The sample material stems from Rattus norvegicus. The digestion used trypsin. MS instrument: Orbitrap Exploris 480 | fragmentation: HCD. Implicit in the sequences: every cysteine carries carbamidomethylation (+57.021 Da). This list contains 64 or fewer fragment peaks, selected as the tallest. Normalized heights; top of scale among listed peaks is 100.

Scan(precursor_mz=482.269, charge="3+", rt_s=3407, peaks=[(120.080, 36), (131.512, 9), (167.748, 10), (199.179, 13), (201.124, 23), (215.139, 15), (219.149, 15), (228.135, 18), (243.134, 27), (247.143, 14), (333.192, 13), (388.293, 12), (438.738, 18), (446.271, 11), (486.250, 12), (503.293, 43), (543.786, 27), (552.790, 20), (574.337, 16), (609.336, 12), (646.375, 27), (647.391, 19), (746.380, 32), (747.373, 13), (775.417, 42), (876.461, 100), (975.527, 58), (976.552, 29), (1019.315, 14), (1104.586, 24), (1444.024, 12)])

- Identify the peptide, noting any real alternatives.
  GGLIEVTEEELKK - 0.99

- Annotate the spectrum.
  201.124: VT internal | 215.139: IE-CO internal | 228.135: b3 | 243.134: IE internal | 388.293: y3 | 438.738: y7 2+ | 543.786: y9-H2O 2+ | 552.790: y9 2+ | 609.336: y10 2+ | 646.375: y5 | 775.417: y6 | 876.461: y7 | 975.527: y8 | 1104.586: y9

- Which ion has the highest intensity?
  m/z 876.461 is identified as y7, representing the last 7 residues (TEEELKK), charge 1+.

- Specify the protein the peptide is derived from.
  Cytochrome b5 reductase 4 (Cyb5r4, Q68EJ0), residues 52 to 64.

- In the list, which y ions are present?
  y3, y5, y6, y7, y8, y9 and y10.

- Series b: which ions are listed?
  b3.